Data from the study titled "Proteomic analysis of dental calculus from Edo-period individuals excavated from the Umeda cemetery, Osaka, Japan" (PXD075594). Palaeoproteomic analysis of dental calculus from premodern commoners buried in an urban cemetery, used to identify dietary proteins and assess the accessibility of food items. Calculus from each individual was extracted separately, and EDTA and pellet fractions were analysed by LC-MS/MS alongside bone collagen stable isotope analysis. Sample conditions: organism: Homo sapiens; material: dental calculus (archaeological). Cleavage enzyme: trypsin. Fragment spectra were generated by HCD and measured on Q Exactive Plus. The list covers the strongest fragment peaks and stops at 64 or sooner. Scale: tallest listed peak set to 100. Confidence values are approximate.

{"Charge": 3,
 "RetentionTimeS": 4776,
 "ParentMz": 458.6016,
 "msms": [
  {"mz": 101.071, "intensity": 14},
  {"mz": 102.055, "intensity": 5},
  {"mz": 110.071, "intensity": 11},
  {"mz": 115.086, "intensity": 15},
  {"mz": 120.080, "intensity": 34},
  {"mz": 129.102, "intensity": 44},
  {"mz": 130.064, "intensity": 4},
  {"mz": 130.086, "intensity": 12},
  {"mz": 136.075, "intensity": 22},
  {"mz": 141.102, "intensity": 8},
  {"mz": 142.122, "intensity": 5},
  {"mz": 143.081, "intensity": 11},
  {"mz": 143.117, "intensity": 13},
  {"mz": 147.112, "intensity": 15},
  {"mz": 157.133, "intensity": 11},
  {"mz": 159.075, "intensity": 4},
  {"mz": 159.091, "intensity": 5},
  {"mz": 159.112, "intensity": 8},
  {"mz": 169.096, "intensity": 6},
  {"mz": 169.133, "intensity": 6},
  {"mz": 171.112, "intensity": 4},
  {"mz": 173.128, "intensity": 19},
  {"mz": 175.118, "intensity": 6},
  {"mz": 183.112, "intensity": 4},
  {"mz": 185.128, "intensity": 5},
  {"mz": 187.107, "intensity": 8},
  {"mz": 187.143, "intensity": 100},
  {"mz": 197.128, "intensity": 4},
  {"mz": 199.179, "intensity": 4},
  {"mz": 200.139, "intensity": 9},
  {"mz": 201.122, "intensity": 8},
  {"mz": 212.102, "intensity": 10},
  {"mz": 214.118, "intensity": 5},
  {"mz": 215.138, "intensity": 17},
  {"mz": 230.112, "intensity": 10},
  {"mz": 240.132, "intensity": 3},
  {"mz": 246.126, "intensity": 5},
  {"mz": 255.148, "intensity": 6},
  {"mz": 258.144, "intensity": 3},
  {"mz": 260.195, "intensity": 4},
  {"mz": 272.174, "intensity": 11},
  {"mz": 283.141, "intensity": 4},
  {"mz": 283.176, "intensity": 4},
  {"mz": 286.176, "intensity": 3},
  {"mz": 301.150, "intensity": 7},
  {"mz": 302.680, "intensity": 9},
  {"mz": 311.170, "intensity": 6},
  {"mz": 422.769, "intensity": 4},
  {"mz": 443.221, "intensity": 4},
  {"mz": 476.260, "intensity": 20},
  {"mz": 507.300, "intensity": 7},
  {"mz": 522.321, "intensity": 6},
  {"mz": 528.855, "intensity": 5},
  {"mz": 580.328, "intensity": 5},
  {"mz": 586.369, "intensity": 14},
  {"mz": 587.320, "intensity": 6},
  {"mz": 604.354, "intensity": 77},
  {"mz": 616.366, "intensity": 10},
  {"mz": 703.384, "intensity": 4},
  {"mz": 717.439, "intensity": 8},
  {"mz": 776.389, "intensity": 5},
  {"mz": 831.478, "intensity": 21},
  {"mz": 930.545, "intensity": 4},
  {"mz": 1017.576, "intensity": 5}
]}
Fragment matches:
y1 +K 147.11
y4 +GFR 507.30
y5 +P 604.35
y5^2 302.68
y6 +I 717.44
y7 +N 831.48
y8 +V 930.55
y9 +S 1017.58
y11^2 +AA 580.33
b2 +TI 215.14
b3 +A 286.18
y1-H2O 129.10
y1-NH3 130.09
b2-H2O 197.13
a2 187.14
internal AA-CO 115.09
internal AA 143.08
internal IA-CO 157.13
internal AS 159.08
internal SV-CO 159.11
internal SV-H2O 169.10
internal IA 185.13
internal SV 187.11
internal AAS-H2O 212.10
internal VN 214.12
internal AAS 230.11
internal ASV-H2O 240.13
internal ASV 258.14
internal SVN-H2O 283.14
internal SVN 301.15
imm. F 120.08
First choice: TIAASVNIPGFRK
Conf.: 0.99
Not ruled out: n/a
Modified residues: none | Chemical formula: C62H104N18O17 | Theoretical neutral mass: 1372.7827 Da | Error: +0.2 ppm | Share of listed intensity explained: 65% | Cleavages seen: 9 of 12 | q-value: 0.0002 | Measured neutral mass: 1372.783 Da | Order not fixed by the main ion series: T1-I2, G10-R12